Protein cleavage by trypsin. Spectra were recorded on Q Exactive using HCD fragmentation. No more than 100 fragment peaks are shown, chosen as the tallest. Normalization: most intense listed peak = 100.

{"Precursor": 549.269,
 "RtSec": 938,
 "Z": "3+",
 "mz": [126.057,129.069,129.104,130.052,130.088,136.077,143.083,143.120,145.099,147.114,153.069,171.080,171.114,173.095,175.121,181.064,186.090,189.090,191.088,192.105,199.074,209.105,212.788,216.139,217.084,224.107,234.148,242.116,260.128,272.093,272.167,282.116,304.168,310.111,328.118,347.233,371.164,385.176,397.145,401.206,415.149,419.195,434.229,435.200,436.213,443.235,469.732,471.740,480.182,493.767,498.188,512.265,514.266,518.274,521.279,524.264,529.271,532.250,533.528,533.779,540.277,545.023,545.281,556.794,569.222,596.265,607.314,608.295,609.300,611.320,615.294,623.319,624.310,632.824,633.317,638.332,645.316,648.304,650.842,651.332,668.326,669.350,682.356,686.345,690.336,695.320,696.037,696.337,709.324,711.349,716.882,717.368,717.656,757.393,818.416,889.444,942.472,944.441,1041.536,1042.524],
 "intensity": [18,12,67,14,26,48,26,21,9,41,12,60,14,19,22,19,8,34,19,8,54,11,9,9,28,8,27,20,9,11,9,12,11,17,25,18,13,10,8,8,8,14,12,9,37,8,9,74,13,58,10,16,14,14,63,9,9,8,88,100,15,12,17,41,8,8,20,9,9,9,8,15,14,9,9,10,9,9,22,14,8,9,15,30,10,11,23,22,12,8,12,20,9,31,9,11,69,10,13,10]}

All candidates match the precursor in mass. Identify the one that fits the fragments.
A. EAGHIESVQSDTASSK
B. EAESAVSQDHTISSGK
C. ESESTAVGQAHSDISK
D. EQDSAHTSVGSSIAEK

Option C, ESESTAVGQAHSDISK. In terms of matched b and y ions, the counts are 4 for A, 1 for B, 11 for C and 1 for D.

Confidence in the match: confident
Fragment ions:
mz,ion
129.104,y1-H2O
130.088,y1-NH3
147.114,y1
189.090,a2
199.074,b2-H2O
216.139,y2-H2O
217.084,b2
234.148,y2
242.116,internal-STA-H2O
260.128,internal-STA
328.118,b3-H2O
347.233,y3
415.149,b4-H2O
434.229,y13^3+
471.740,y9^2+
512.265,y10-H2O^2+
521.279,y10^2+
556.794,y11^2+
607.314,y12^2+
757.393,y7
942.472,y9
1041.536,y10